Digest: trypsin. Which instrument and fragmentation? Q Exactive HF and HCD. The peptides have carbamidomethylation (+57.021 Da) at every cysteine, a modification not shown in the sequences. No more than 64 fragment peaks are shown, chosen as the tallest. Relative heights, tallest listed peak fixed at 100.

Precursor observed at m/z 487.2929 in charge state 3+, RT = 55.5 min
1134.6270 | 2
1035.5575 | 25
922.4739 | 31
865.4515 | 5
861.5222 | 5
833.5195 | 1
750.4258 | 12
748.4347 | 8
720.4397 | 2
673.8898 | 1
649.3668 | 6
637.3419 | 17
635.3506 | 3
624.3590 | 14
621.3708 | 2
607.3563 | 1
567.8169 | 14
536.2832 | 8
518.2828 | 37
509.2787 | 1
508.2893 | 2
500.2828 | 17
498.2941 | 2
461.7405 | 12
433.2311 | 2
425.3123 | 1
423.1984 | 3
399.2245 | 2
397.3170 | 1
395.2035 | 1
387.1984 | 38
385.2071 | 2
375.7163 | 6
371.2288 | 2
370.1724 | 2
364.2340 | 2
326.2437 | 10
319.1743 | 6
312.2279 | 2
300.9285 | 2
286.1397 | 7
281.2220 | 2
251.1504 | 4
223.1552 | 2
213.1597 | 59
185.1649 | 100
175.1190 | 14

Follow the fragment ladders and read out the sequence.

The precursor ion at m/z 487.2929 carries charge 3+, so its neutral mass is 1458.857 Da.

Here is the y series, read from the C-terminus and starting from water plus a proton (19.018):
y1 175.1190: +156.1012 = R
y3 387.1984: +212.0794 = possibly D + P
y4 500.2828: +113.0844 = L/I
y5 637.3419: +137.0591 = H
y6 750.4258: +113.0839 = L/I
y7 865.4515: +115.0257 = D
y8 922.4739: +57.0224 = G
y9 1035.5575: +113.0836 = L/I
y10 1134.6270: +99.0695 = V
Step from the last y ion to MH+: 325.24 = a gap of unknown composition

b series, N-terminal residue first, counted from a proton (1.007):
b2 213.1597: +212.1524 = possibly L/I + V
b3 326.2437: +113.0840 = L/I
b4 425.3123: +99.0686 = V

Reading, N- to C-terminus: (212.1524 Da)LVLGDLHL(212.0794 Da)R (unresolved stretches are given as masses). I and L are not distinguished.

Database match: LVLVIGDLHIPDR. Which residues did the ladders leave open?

LV weighs 212.152, for the gap of 212.1524.
PD weighs 212.080, for the gap of 212.0794.
The peptide's calculated mass is 1458.856 Da.

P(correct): 99%
Peak labels: 185.1649 = a2, 213.1597 = b2, 387.1984 = y3, 518.2828 = y9²⁺, 922.4739 = y8, 1035.5575 = y9, 637.3419 = y5, 500.2828 = y4, 175.1190 = y1, 567.8169 = y10²⁺, 624.3590 = y11²⁺, 461.7405 = y8²⁺, 750.4258 = y6, 326.2437 = b3, 286.1397 = internal-IGD, 319.1743 = y5²⁺, 375.7163 = y6²⁺, 865.4515 = y7, 251.1504 = internal-LH, 423.1984 = internal-GDLH, 312.2279 = internal-VLV, 385.2071 = internal-VIGD, 1134.6270 = y10, 433.2311 = y7²⁺, 364.2340 = internal-LHI, 223.1552 = internal-LH-CO, 370.1724 = y3-NH3, 399.2245 = internal-IGDL, 397.3170 = a4, 425.3123 = b4, 509.2787 = y9-H2O²⁺, 673.8898 = y12²⁺